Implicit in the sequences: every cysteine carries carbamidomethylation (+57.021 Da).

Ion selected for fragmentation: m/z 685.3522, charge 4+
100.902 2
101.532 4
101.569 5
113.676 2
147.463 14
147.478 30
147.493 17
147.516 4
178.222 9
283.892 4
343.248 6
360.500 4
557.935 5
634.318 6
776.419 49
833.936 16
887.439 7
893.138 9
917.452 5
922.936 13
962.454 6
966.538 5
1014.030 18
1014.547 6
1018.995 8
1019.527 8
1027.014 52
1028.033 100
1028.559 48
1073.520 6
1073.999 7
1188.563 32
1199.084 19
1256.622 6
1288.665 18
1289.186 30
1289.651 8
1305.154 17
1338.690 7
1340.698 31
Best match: M[Oxidation]DIQLDPARDDLPLM[Oxidation]ANTSHILVK
Assignment confidence: high, 90%
Chemical formula: C117H196N32O39S2 | Calculated monoisotopic mass: 2737.3779 Da | Error: +0.7 ppm | Matched intensity: 29% | Bond coverage: 9 of 23 | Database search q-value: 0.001 | Precursor neutral mass: 2737.380 Da | Order not shown by the fragments: M1-L5, D6-A8, D11-M15, N17-S19, H20-I21, L22-V23
Annotated peaks: 343.248 -> z3 | 966.538 -> z9 | 776.419 -> z14^2+ | 833.936 -> z15^2+ | 634.318 -> c5 | 917.452 -> c8 | 1073.520 -> c9 | 1188.563 -> c10 | 887.439 -> c15^2+ | 922.936 -> c16^2+ | 1073.999 -> c19^2+ | 1199.084 -> c21^2+ | 1305.154 -> c23^2+

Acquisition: The sample: run type: standard; material: synthetic tryptic peptide pool. Instrument: Orbitrap Fusion ETD, ETD. Material: synthetic peptides.